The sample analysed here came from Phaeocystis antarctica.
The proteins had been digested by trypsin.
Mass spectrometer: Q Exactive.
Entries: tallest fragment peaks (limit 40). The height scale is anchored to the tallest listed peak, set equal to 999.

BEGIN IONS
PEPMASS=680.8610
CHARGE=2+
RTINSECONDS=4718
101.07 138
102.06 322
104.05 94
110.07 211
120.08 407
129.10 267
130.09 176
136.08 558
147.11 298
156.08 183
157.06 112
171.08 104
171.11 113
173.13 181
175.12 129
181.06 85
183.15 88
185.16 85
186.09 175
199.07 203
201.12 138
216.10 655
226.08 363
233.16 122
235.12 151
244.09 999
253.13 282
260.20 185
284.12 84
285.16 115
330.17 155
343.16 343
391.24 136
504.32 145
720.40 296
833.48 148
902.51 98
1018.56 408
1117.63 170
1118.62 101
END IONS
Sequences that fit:
#1 NEVGQISELMLK (prob. 99%)
Formula: C58H101N15O20S
Monoisotopic mass: 1359.7068 Da
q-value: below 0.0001
Protein: Clp protease ATP binding subunit (clpC, G9FI96)
Location: 726-737
Taxon: Phaeocystis antarctica
Measured neutral mass: 1359.707 Da
Order taken from the database: N1-E2, G4-Q5, S7-E8
Matched peaks: 101.07 -> imm. Q | 102.06 -> imm. E | 104.05 -> imm. M | 129.10 -> y1-H2O+ | 130.09 -> y1-NH3+ | 147.11 -> y1+ | 173.13 -> IS-CO internal | 186.09 -> GQ internal | 201.12 -> IS internal | 216.10 -> a2+ | 226.08 -> b2-H2O+ | 244.09 -> b2+ | 260.20 -> y2+ | 285.16 -> VGQ internal | 330.17 -> ISE internal | 343.16 -> b3+ | 391.24 -> y3+ | 504.32 -> y4+ | 720.40 -> y6+ | 833.48 -> y7+ | 1018.56 -> y9+ | 1117.63 -> y10+